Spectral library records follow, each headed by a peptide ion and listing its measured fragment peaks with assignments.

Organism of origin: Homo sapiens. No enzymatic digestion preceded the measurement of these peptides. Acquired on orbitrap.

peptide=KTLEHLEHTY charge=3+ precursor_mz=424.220
101.072 2
102.055 5 immonium E
102.092 6
107.049 5
110.072 100 immonium H
119.050 2
120.057 17
120.081 12
121.065 3
129.103 26
136.076 49 immonium Y
146.006 2
164.047 9
182.082 24 y1
185.128 4
187.144 28 internal TL-CO
195.112 2
197.129 2 internal TL-H2O
213.124 2 b2-NH3
215.139 12 internal TL
220.119 4
221.103 5 internal HT-H2O
237.123 3
239.114 9 internal HT
249.098 6 internal EH-H2O
251.151 2 internal HL
265.118 2 y2-H2O
267.109 14 internal EH
283.129 18 y2
329.102 12
359.204 5
362.181 3 internal LEH-H2O
380.193 9 internal LEH
391.188 3 y6-H2O++
402.176 7 y3-H2O
420.189 4 y3
455.248 3 b4-NH3
463.230 3
481.242 9 internal TLEH
486.252 2 b8-NH3++
491.225 4
506.271 2
531.219 2 y4-H2O
562.772 2 y9-H2O++
571.775 2 y9++
592.309 4 b5-NH3
594.326 4
605.307 2
609.332 2 b5
644.301 5 y5-H2O
662.311 2 y5
705.379 2
723.366 7
762.410 2
781.376 3
790.398 18
799.372 2 y6
834.432 5 b7-NH3
851.456 2 b7
860.432 2
899.460 3
910.407 5 y7-H2O
928.411 2 y7
1270.629 24 precursor
ID confidence: confident

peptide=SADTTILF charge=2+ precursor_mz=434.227
72.082 4
74.007 1
74.061 1 immonium T
84.082 8
84.196 2
86.097 100 immonium L/I
88.040 1 immonium D
110.072 2
120.081 35 immonium F
128.107 1
131.081 5 a2
132.102 1
136.025 3
136.076 7
139.124 5
141.066 2 b2-H2O
159.076 4 b2
166.087 38 y1
182.082 1
201.124 1
204.049 5
217.083 1 internal DT
219.925 1
257.197 6
274.104 4 b3
279.172 6 y2
282.109 2
297.959 4
298.176 3
300.120 3
349.103 1
357.140 2 b4-H2O
357.962 4
373.936 3
375.152 1 b4
387.189 1
413.204 1
422.168 4
423.152 1
440.178 11
458.189 10 b5-H2O
476.201 2 b5
477.249 2
553.265 4
571.275 4 b6-H2O
640.263 1
ID confidence: confident